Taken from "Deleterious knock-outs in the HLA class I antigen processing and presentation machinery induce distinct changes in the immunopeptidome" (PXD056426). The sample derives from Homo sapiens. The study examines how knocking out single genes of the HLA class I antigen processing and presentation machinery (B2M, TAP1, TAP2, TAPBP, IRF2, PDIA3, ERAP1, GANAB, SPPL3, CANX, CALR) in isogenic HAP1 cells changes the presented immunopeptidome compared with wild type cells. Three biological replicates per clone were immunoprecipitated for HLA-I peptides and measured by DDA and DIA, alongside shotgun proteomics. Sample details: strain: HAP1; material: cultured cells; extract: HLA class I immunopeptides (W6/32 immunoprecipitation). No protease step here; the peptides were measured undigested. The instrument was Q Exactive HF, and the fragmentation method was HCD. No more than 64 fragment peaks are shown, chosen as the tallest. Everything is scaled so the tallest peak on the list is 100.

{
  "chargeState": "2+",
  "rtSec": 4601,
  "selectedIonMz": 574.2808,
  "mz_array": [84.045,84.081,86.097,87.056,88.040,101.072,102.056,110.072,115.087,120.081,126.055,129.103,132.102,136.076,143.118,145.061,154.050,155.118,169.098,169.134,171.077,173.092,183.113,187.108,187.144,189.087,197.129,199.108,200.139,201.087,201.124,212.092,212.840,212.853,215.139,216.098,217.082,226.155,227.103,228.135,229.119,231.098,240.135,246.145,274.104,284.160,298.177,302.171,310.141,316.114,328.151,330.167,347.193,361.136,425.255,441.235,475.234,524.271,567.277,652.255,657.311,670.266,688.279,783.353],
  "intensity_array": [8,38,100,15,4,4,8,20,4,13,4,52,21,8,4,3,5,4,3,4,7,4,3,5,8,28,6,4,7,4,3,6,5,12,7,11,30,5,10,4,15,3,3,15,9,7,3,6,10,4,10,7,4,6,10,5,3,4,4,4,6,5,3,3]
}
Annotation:
86.097 → Imm-L/I
217.082 → b2
189.087 → a2
132.102 → y1
229.119 → y2-17
246.145 → y2
87.056 → Imm-N
310.141 → internal PET-18
328.151 → internal PET
274.104 → b3
84.045 → Imm-E-18
102.056 → Imm-E
330.167 → y3-17
361.136 → b4
670.266 → b7-18
441.235 → internal PETL
347.193 → y3
228.135 → y2-18
783.353 → b8-18
688.279 → b7
Hits:
* SEGSPETLTNL (confidence 99%)
Modified residues: none
Molecular formula: C47H78N12O21
Precursor error: +5.7 ppm
Share of listed intensity explained: 48%
Bond coverage: 7 of 10
Observed mass: 1146.547 Da